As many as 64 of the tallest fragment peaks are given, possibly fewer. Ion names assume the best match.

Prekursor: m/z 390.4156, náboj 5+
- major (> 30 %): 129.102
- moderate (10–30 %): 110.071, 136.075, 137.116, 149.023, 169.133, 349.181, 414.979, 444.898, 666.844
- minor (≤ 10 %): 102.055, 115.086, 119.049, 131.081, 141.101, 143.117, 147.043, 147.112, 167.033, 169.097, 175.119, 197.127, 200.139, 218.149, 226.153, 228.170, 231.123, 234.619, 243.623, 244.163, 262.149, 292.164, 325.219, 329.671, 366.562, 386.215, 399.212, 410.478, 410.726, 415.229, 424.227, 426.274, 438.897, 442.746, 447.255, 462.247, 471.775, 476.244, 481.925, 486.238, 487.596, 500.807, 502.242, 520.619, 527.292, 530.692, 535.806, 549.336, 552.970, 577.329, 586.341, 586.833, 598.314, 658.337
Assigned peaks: Imm-H 110.071, Imm-Y 136.075, y1 175.119, y4-H2O++ 234.619, y4++ 243.623, y2 262.149, b2 292.164, KPV internal 325.219, y3 349.181, y12+++ 399.212, y13+++ 444.898, y4 486.238, y14+++ 487.596, y15+++ 520.619, y16+++ 552.970, y12++ 598.314, y13++ 666.844
Best hit: YKPVKHGRPGIGATHSSR
Certainty: 99%
Modified residues: none; Elemental formula: C85H138N30O23; Matched intensity: 35%; Source protein: Small ribosomal subunit protein uS19 (RPS15, P62841); Location: 123-140; Taxon: Homo sapiens; Measured neutral mass: 1947.042 Da; Stretches of unproven order: Y1-K2, G7-T14

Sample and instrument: Taxonomy: Homo sapiens. The study combines limited proteolysis with SILAC to find proteins whose conformation differs between the non-tumorigenic breast epithelial cell line MCF-10A and the breast cancer cell line MCF-7. Lysates from the two labelled cell lines were mixed and digested either with proteinase K then trypsin, or with trypsin alone. MCF-7 versus MCF-7 mixes served as a null control. Conditions of this sample: material: cell lysate; method: SILAC, Q Exactive; silac pair: MCF-10A vs MCF-7. Ion dissociation was performed by HCD.